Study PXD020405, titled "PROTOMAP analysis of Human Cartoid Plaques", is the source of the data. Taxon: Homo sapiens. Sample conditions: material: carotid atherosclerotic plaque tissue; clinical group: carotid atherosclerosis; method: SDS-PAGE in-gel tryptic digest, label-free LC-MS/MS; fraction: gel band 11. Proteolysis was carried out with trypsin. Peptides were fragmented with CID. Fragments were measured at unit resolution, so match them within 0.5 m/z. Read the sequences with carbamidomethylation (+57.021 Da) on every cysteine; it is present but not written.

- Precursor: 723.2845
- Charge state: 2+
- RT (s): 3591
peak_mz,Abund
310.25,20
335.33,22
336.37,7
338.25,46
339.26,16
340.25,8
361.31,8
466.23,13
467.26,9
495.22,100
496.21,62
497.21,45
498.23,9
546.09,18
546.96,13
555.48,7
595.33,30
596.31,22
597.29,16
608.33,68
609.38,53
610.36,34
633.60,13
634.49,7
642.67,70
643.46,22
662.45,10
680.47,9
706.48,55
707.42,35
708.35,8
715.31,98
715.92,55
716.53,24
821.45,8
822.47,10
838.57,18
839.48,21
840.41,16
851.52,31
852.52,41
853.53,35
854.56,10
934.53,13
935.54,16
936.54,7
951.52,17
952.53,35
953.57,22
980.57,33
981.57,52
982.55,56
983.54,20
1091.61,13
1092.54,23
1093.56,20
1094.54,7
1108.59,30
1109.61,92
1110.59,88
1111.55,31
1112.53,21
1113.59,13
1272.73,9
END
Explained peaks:
335.33,y(2)
361.31,b(3)-H2O
466.23,b(4)
822.47,y(6)
980.57,y(8)
982.55,b(9)
983.54,b(9) iso1
Best match: YTNSSADNEECR [90%]
Formula: C55H84N18O26S | Calculated monoisotopic mass: 1444.5525 Da | Explained intensity: 9% | Backbone bonds with an ion: 4 of 11 | Protein's organism: Homo sapiens